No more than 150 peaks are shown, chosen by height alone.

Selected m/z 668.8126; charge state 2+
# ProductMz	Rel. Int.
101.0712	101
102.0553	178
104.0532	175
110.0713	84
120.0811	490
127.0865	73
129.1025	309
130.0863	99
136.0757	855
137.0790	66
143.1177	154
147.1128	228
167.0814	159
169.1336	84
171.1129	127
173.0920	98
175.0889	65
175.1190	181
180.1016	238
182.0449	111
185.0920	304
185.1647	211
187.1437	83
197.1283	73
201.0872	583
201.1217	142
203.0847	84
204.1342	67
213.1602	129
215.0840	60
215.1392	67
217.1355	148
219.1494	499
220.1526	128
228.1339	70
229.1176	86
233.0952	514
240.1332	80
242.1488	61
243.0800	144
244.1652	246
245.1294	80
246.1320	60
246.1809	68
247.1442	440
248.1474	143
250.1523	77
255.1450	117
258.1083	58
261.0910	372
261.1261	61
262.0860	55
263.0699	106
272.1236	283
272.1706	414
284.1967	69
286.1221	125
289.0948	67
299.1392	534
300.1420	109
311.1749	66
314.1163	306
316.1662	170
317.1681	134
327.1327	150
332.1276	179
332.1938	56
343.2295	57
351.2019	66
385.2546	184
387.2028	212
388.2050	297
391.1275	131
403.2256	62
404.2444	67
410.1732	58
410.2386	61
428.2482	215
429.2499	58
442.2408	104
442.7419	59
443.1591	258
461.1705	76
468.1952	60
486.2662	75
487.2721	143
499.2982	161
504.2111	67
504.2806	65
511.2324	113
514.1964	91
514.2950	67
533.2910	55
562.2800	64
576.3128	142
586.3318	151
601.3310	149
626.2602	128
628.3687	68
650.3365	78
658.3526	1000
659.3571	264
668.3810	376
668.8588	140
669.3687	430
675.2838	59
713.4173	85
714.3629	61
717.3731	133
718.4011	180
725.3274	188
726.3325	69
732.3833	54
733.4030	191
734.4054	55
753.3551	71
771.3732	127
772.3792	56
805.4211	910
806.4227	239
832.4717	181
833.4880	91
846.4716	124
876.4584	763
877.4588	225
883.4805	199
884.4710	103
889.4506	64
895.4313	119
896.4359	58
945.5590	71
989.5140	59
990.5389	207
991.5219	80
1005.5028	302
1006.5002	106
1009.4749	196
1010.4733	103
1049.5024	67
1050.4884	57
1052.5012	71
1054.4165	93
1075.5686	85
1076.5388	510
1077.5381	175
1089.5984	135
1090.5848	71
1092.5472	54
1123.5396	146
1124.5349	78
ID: EMAEAFGSEIPR
Estimated confidence: 99%
PTMs: none
Chemical formula: C57H89N15O20S
Calculated mass: 1335.6129 Da
Explained intensity: 35%
Organism: Psylliodes chrysocephalus
Observed mass: 1335.611 Da
Assignments: y1 = 175.1190; y2 = 272.1706; y3 = 385.2546; y4 = 514.2950; y5 = 601.3310; y6 = 658.3526; y7 = 805.4211; y8 = 876.4584; y9 = 1005.5028; y10 = 1076.5388; b2 = 261.0910; b3 = 332.1276; b4 = 461.1705; y2-NH3 = 255.1450; b2-H2O = 243.0800; b3-H2O = 314.1163; b4-H2O = 443.1591; b5-H2O = 514.1964; a1 = 102.0553; a2 = 233.0952; int AEA = 272.1236; immonium M = 104.0532; immonium F = 120.0811; y6 iso1 = 659.3571; y7 iso1 = 806.4227; y8 iso1 = 877.4588; y9 iso1 = 1006.5002; y10 iso1 = 1077.5381

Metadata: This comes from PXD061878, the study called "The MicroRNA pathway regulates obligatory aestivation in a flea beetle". Organism: Psylliodes chrysocephalus. Sample details: material: whole body, adult females (pool of 4). The peptides result from digestion with trypsin. Spectra were recorded on Q Exactive using HCD fragmentation.